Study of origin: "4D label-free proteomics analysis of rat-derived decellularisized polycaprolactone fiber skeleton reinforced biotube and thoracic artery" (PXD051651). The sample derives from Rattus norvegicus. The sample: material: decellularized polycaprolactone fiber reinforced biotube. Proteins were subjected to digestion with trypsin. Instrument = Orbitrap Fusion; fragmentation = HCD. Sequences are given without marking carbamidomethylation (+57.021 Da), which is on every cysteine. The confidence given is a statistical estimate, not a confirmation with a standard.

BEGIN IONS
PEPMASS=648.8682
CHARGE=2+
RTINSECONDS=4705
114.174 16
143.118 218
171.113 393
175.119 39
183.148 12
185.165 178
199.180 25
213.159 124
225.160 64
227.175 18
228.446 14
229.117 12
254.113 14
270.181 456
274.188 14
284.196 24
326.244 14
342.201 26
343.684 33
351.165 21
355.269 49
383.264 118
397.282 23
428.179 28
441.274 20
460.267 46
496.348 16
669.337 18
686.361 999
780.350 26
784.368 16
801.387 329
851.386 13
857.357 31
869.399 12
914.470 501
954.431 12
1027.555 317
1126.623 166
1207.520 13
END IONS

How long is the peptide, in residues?
Length: 11 residues.

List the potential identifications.
AVVILDPEWVR
Confidence: confident

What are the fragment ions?
y1 (175.119), y2 (274.188), y3 (460.267), y5 (686.361), y5(2+) (343.684), y6 (801.387), y7 (914.470), y8 (1027.555), y9 (1126.623), b2 (171.113), b3 (270.181), b4 (383.264), b5 (496.348), y5-17 (669.337), y6-17 (784.368), a2 (143.118), a4 (355.269), int VI-28 (185.165), int IL-28 (199.180), int VI (213.159), int IL (227.175), int LD (229.117), int VIL (326.244), int ILD (342.201)

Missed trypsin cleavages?
Zero.